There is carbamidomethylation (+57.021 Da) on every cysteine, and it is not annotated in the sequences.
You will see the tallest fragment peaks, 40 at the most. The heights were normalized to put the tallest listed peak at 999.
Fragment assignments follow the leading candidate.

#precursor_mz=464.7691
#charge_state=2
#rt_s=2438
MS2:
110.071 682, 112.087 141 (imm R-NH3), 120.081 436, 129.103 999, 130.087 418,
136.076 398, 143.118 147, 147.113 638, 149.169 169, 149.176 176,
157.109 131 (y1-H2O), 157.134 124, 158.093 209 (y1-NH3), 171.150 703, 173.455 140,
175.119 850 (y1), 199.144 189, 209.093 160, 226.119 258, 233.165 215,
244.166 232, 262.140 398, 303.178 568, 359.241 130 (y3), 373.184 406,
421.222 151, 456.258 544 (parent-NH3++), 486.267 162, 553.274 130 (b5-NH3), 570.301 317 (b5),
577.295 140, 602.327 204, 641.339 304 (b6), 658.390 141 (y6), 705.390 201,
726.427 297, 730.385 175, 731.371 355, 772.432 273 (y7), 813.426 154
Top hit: RNLGEALR - secure
Calculated monoisotopic mass: 927.5250 Da; Bonds covered: 5 of 7; Source protein: Pyridoxal 5'-phosphate synthase subunit PdxS (pdxS, Q8RDP7); Measured neutral mass: 927.524 Da; Specificity: one end was not made by the enzyme; Residues whose order the peaks leave open: L3-E5

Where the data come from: organism=Fusobacterium nucleatum subsp. nucleatum ATCC 23726. Experimental condition: strain: ATCC 23726; material: cells; genome: NZ_CP028109.1. Digest: trypsin. Tandem mass spectra were obtained on Orbitrap Fusion by means of HCD fragmentation.